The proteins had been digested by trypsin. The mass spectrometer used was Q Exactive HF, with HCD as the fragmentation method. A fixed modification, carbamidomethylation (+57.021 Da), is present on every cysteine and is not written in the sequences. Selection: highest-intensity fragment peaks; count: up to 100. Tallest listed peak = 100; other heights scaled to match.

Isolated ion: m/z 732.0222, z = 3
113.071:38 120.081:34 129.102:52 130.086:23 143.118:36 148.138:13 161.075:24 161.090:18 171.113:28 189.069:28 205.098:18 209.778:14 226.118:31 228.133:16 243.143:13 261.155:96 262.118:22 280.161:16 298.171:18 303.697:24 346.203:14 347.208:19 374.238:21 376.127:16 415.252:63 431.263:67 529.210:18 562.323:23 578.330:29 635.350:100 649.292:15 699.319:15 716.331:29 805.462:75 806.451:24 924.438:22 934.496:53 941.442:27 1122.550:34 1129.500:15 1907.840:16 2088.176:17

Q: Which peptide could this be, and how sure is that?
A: {"GIGM(+15.99)GNIGPAGMGMEGIGFGINK": "almost certain"}

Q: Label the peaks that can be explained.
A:
* 261.155 = y2
* 374.238 = y3
* 431.263 = y4
* 578.330 = y5
* 635.350 = y6
* 805.462 = y8
* 934.496 = y9
* 1122.550 = y11
* 171.113 = b2
* 228.133 = b3
* 716.331 = b8
* 941.442 = b11
* 1129.500 = b13
* 129.102 = y1-H2O
* 130.086 = y1-NH3
* 243.143 = y2-H2O
* 529.210 = b6-NH3
* 699.319 = b8-NH3
* 924.438 = b11-NH3
* 143.118 = a2
* 161.075 = internal GM-CO
* 189.069 = internal GM
* 205.098 = internal GF
* 226.118 = internal GPA
* 262.118 = internal GFG
* 376.127 = internal GM(+15.99)GN
* 120.081 = immonium F

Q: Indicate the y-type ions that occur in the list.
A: y2, y3, y4, y5, y6, y8, y9 and y11.

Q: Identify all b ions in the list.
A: b2, b3, b8, b11 and b13.